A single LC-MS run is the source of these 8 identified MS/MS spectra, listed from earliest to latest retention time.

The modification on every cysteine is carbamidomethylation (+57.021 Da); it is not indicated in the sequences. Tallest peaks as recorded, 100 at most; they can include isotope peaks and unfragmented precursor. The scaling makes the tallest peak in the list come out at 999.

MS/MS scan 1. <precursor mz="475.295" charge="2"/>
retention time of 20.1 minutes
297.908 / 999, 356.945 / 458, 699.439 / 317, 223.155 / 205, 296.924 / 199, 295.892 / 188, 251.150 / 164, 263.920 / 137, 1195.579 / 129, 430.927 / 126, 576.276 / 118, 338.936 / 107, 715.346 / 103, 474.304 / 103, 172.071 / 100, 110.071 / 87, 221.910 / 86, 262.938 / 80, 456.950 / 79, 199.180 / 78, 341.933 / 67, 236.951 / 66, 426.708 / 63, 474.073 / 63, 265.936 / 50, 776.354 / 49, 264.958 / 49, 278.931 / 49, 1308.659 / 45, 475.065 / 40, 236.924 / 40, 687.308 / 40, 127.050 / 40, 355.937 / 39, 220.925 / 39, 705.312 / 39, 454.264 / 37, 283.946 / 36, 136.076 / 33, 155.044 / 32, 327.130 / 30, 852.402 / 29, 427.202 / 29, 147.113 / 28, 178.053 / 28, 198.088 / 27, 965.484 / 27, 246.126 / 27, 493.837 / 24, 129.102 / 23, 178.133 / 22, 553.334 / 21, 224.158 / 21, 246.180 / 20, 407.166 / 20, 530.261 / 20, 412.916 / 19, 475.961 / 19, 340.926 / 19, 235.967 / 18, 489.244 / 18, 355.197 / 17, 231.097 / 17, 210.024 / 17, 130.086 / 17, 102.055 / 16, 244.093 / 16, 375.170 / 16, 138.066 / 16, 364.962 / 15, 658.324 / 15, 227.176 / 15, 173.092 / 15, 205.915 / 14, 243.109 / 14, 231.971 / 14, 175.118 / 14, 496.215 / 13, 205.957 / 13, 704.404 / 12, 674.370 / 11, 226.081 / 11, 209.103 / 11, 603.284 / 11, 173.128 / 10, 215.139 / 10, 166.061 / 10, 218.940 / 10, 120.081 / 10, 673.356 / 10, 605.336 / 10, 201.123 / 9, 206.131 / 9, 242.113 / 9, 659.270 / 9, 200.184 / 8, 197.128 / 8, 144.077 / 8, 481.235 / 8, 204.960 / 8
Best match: HIPSGIVVK
Certainty: 90%
Modifications: none; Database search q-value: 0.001
Marked peaks: 147.113 (y1) | 246.180 (y2) | 699.439 (y7) | 251.150 (b2) | 605.336 (b6) | 704.404 (b7) | 129.102 (y1-H2O) | 130.086 (y1-NH3) | 223.155 (a2) | 110.071 (immonium H) | 224.158 (a2 13C)

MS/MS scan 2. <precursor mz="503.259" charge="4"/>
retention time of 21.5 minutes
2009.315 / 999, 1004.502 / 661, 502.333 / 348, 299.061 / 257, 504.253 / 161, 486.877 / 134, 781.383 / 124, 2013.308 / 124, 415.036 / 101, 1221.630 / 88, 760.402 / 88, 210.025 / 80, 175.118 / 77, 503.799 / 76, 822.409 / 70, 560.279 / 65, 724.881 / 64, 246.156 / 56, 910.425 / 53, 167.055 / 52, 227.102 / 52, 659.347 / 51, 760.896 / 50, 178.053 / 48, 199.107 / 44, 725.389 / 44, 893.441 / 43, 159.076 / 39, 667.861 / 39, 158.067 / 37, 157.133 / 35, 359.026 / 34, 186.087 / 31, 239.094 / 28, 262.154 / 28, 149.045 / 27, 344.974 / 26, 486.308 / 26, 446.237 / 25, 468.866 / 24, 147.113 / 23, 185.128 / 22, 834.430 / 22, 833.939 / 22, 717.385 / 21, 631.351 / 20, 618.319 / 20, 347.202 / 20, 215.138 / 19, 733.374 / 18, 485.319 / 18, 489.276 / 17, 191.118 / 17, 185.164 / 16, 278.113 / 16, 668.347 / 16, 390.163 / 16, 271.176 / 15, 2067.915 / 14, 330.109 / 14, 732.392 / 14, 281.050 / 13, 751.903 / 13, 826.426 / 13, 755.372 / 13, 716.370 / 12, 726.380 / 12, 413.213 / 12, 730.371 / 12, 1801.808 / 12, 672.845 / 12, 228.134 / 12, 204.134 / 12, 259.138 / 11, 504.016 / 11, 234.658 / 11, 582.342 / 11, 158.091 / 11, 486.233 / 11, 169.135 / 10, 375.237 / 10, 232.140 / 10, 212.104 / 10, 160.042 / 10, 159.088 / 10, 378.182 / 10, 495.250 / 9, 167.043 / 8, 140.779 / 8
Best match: SAGGAFANINRPVSGPTHEK
Certainty: 90%
Modifications: none; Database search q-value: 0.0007
Marked peaks: 147.113 (y1) | 413.213 (y3) | 755.372 (y7) | 378.182 (y7^2) | 1221.630 (y11) | 667.861 (y12^2) | 724.881 (y13^2) | 760.402 (y14^2) | 833.939 (y15^2) | 159.076 (b2) | 659.347 (y12-NH3^2) | 716.370 (y13-NH3^2) | 725.389 (y13^2 13C)

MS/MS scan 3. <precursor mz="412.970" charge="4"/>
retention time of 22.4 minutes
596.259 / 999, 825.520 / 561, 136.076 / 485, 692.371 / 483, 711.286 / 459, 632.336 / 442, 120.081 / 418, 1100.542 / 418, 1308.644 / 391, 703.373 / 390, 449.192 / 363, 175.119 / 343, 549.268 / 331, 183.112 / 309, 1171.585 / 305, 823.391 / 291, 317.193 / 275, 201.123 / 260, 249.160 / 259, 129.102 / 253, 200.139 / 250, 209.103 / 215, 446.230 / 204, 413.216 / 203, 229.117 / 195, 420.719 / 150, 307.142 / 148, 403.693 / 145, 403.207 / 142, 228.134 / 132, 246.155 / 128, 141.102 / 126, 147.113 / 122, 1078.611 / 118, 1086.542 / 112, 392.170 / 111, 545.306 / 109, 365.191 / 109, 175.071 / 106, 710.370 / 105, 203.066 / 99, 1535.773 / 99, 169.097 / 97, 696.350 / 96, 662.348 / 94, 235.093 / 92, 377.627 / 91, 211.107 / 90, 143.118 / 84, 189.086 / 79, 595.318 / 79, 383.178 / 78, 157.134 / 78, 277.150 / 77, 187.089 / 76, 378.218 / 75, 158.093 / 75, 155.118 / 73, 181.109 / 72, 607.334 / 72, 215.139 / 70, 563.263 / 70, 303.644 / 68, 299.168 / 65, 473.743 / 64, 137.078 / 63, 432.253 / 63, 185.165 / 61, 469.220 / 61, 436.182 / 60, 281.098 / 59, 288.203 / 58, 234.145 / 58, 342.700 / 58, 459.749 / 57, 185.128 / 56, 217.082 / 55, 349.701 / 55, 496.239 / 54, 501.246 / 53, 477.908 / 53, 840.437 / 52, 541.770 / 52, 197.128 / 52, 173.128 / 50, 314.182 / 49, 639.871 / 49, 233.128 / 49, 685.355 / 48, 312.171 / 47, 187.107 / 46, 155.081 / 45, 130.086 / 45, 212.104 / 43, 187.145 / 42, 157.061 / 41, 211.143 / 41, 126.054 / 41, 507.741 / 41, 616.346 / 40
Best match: INIHAPYHASVEAAR
Certainty: 99%
Modifications: none; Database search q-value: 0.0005
Marked peaks: 175.119 (y1) | 246.155 (y2) | 317.193 (y3) | 545.306 (y5) | 632.336 (y6) | 703.373 (y7) | 840.437 (y8) | 420.719 (y8^2) | 1100.542 (y10) | 1171.585 (y11) | 1308.644 (y12) | 1535.773 (y14) | 228.134 (b2) | 473.743 (b8^2) | 158.093 (y1-NH3) | 541.770 (y10-H2O^2) | 211.107 (b2-NH3) | 1086.542 (b10-H2O) | 200.139 (a2) | 365.191 (int. NIH) | 469.220 (int. HAPY) | 136.076 (immonium Y) | 137.078 (immonium Y 13C)

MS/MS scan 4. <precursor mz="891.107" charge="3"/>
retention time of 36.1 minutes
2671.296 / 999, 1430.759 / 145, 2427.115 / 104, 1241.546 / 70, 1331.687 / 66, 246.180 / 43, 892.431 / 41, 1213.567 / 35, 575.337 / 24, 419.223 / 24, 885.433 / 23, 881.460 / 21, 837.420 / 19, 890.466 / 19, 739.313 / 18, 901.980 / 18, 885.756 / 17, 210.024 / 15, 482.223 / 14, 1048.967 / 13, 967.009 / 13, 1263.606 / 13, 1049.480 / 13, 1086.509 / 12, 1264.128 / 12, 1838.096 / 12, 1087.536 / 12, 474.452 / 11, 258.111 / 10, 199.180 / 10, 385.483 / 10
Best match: (-17.03)-QLEQEQMKQDVPSFRPGDTVEVK
Certainty: 90%
Modifications: cyclisation to pyroglutamate on the N-terminus; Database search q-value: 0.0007
Marked peaks: 246.180 (y2) | 575.337 (y5) | 1331.687 (y12) | 1430.759 (y13) | 837.420 (y15^2) | 482.223 (b4) | 739.313 (b6) | 1241.546 (b10) | 1048.967 (b18^2) | 1213.567 (b21^2) | 885.433 (precursor-NH3^3) | 2671.296 (precursor)

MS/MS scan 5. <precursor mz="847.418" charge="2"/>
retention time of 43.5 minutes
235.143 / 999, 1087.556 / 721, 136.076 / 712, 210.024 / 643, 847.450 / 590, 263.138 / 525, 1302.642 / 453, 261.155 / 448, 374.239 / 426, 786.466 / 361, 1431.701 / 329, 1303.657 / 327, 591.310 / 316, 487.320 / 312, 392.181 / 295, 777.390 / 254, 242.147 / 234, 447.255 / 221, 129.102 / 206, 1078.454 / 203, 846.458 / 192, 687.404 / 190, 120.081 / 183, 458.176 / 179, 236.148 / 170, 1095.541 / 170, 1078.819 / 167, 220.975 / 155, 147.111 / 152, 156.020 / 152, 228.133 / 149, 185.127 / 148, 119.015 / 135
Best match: VYESQDDAVEAILGGK
Certainty: 99%
Modifications: none; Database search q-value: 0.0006
Marked peaks: 147.111 (y1) | 261.155 (y3) | 374.239 (y4) | 487.320 (y5) | 687.404 (y7) | 786.466 (y8) | 1087.556 (y11) | 1302.642 (y13) | 1431.701 (y14) | 263.138 (b2) | 392.181 (b3) | 129.102 (y1-H2O) | 235.143 (a2) | 185.127 (int. AI) | 228.133 (int. LGG) | 136.076 (immonium Y) | 236.148 (a2 13C)

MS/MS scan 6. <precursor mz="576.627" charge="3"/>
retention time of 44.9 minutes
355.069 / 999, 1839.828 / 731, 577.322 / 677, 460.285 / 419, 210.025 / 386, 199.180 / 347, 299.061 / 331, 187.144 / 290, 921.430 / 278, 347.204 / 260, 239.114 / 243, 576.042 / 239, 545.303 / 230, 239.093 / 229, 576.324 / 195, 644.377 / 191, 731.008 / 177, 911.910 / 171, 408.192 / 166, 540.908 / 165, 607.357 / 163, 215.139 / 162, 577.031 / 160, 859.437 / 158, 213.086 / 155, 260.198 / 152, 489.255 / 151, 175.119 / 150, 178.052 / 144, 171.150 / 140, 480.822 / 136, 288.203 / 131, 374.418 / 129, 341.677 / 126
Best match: IFM(+15.99)ITEPDGTFITAR
Certainty: 90%
Modifications: oxidation on M3; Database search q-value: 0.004
Marked peaks: 175.119 (y1) | 347.204 (y3) | 460.285 (y4) | 607.357 (y5) | 489.255 (y9^2) | 408.192 (b3)

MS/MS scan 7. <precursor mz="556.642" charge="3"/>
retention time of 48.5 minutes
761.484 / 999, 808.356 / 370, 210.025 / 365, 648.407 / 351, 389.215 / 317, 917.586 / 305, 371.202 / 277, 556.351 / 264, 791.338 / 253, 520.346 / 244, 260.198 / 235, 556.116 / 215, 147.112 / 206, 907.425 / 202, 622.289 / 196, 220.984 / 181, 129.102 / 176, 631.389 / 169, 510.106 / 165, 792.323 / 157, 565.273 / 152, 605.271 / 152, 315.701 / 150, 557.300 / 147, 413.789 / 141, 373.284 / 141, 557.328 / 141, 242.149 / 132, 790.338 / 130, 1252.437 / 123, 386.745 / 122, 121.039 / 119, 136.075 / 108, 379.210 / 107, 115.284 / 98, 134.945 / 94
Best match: QHLNEEGVIQFLLK
Certainty: 99%
Modifications: none; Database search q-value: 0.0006
Marked peaks: 147.112 (y1) | 260.198 (y2) | 373.284 (y3) | 520.346 (y4) | 648.407 (y5) | 761.484 (y6) | 917.586 (y8) | 379.210 (b3) | 622.289 (b5) | 808.356 (b7) | 907.425 (b8) | 129.102 (y1-H2O) | 631.389 (y5-NH3) | 605.271 (b5-NH3) | 790.338 (b7-H2O) | 791.338 (b7-NH3) | 242.149 (int. IQ) | 389.215 (int. IQF)

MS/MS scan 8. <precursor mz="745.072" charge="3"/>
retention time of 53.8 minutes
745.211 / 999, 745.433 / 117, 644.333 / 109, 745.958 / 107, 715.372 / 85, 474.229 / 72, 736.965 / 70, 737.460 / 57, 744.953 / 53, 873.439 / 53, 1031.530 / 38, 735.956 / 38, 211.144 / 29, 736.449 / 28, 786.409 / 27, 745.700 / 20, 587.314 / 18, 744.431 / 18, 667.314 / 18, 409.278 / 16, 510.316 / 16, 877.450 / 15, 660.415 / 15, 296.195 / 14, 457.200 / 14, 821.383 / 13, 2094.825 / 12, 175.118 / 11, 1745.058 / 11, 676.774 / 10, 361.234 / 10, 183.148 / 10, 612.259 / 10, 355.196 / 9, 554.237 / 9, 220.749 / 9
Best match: VVPLPGPCAAITALSAAGLPSDR
Certainty: 90%
Modifications: only the fixed ones; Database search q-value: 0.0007
Marked peaks: 175.118 (y1) | 474.229 (y4) | 587.314 (y5) | 644.333 (y6) | 715.372 (y7) | 786.409 (y8) | 873.439 (y9) | 296.195 (b3) | 409.278 (b4) | 660.415 (b7) | 457.200 (y4-NH3) | 183.148 (int. PL-CO) | 211.144 (int. PL) | 355.196 (int. GLPS) | 554.237 (int. PGPCAA)

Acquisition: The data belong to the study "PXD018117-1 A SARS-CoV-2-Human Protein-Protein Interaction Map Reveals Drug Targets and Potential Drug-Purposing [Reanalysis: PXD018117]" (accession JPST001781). Affinity-purification mass spectrometry was used to map physical interactions between 26 SARS-CoV-2 proteins, used as baits, and human host proteins in cultured human cells, to find druggable host factors. Protease used: trypsin. These spectra were measured on Q Exactive Plus.